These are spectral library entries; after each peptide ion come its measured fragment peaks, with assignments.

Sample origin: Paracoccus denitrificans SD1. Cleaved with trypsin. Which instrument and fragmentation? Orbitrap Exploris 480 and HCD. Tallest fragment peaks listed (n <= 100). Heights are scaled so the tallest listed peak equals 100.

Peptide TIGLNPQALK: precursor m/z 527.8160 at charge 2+
74.061 4 a1
75.056 2
79.488 1
84.045 3 Imm-Q-NH3
84.081 5 Imm-K-NH3
86.097 37 Imm-L/I
87.056 3 Imm-N
93.389 2
97.366 2
101.071 8 Imm-Q
102.055 4
104.053 2
110.072 7
115.087 4
120.081 3
129.102 12 y1-H2O
130.066 3
130.086 3 y1-NH3
136.076 11
141.102 23
142.123 2
143.081 4
143.118 34
147.113 5 y1
157.061 2
159.092 3
159.113 6
166.061 2
169.097 24
170.060 1
171.113 8
175.072 1
175.119 8
183.150 2
185.092 2
185.129 1
185.165 2
186.124 2
187.108 2
187.144 100 a2
197.128 2 b2-H2O
201.123 2
203.066 2
207.113 2
214.119 2
215.139 16 b2
226.119 3
237.134 2
242.150 1
249.097 2
249.160 2
251.150 2
255.145 5
260.197 2 y2
272.125 1
272.165 8
283.140 15
285.155 3 internal GLN
297.155 3 internal PQA
313.184 2
331.233 3 y3
339.682 2
354.212 7
371.240 4
382.208 8 internal GLNP
403.212 10
410.239 2 internal PQAL
411.194 2
427.232 4
433.731 5
442.245 25
477.742 2
478.729 5
481.276 2 b5-H2O
502.281 24
522.302 2
541.349 6
556.346 14 y5
564.280 2
581.299 3
601.349 10
619.332 1
642.252 2
654.427 3
669.372 3
670.388 8 y6
677.364 2
694.386 2
698.371 1
715.392 29
756.407 4
769.401 2
783.478 5 y7
786.428 18
797.395 3
817.419 1
840.493 43 y8
853.464 3
883.482 18
Confidence in the match: 0.99

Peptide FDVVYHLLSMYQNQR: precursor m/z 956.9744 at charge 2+
136.076 7 Imm-Y
143.295 4
143.406 2
147.113 1
161.401 1
161.413 2
161.524 1
171.149 3 internal VV-CO
175.119 12 y1
199.144 4 internal VV
215.103 2 internal DV
223.155 6 internal HL-CO
235.105 2 a2
235.144 1
251.150 15 internal HL
263.103 25 b2
263.136 1
273.134 7 internal YH-CO
284.102 3
301.129 18 internal YH
303.177 5 y2
314.171 5 internal DVV
334.176 7 a3
346.222 3
362.124 2
362.171 69 b3
364.233 4 internal HLL
383.168 1
400.197 10 y3-NH3
414.213 13 internal YHL
417.221 7 y3
426.164 4
433.245 12 a4
454.213 1
461.239 22 b4
477.233 3 internal DVVY
480.213 4
497.238 3
499.263 3 internal VVYH
513.283 4 internal VYHL
525.234 12
527.296 1 internal YHLL
545.279 9 y4
553.276 4
574.322 1
579.279 3
596.308 6 a5
612.349 3
624.303 10 b5
636.318 1 y10-H2O 2+
645.325 39 y10 2+
662.292 2
708.341 20 y5
709.833 1
716.340 3
718.351 3
725.445 1
726.854 18 y11 2+
727.358 20 y11 2+ 13C
733.365 21 a6
745.373 1
761.361 38 b6
775.378 3
776.389 11 y12 2+
825.923 15 y13 2+
828.466 3
829.439 1
839.383 21 y6
846.450 7 a7
874.444 34 b7
883.437 3 y14 2+
888.447 2
908.431 2
926.221 1
926.414 81 y7
947.970 3 parent-H2O 2+
948.468 11
948.957 7
959.523 2
987.527 17 b8
1004.482 1
1022.478 3 y8-NH3
1023.497 2
1039.498 100 y8
1056.556 3 b9-H2O
1074.571 6 b9
1075.557 3
1135.558 5 y9-NH3
1152.583 95 y9
1187.593 6 b10-H2O
1205.605 2 b10
1272.628 4
1273.611 2
1289.325 2
1289.642 76 y10
1368.656 3 b11
1369.658 3 b11 13C
1435.678 2 y11-NH3
1452.706 46 y11
1551.779 8 y12
Confidence in the match: 0.99